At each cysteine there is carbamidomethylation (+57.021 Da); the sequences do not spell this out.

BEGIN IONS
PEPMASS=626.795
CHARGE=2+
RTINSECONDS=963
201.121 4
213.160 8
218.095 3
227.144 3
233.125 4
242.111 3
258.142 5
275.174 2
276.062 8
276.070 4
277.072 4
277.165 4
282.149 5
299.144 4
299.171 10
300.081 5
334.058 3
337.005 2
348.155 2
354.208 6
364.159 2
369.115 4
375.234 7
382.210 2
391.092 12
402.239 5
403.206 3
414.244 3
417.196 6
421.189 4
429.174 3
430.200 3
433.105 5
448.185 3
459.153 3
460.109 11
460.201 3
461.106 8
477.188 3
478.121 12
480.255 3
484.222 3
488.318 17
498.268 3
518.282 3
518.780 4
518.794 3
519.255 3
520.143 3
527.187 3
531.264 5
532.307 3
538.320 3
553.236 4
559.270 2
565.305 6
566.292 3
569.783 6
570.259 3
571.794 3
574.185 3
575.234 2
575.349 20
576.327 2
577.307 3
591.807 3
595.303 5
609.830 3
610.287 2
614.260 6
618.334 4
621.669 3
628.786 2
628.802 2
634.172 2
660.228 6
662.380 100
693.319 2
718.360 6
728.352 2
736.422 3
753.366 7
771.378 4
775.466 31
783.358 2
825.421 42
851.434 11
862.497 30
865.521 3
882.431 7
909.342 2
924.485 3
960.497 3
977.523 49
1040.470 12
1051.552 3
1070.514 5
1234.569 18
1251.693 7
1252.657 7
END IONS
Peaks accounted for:
375.234 → y(3) +VTR
488.318 → y(4) +L
575.349 → y(5) +S
662.380 → y(6) +S
775.466 → y(7) +L
862.497 → y(8) +S
977.523 → y(9) +D
276.062 → b(2) +DC
391.092 → b(3) +D
478.121 → b(4) +S
960.497 → y(9)-17
460.109 → b(4)-18
660.228 → b(6)-18
201.121 → int SL
213.160 → int LV
Match: DCDSLSSLVTR
Assignment confidence: confident, 99%
Mods: only the fixed ones
Intensity explained: 45%
Bond coverage: 7 of 10
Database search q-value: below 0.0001
From protein: Nitrogen permease reactivator protein (NPR1, P22211)
Precursor neutral mass: 1251.575 Da
Residues the ladder does not order: D1-C2, V9-R11

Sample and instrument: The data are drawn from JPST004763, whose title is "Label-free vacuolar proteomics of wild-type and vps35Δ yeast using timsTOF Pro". The sample comes from Saccharomyces cerevisiae. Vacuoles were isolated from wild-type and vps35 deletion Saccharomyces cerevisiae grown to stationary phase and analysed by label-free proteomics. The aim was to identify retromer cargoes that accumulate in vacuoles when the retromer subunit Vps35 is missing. Conditions of this sample: strain: BY4741; material: isolated vacuoles; genotype: vps35 deletion; time: stationary phase. Protease used: trypsin. MS instrument: timsTOF Pro.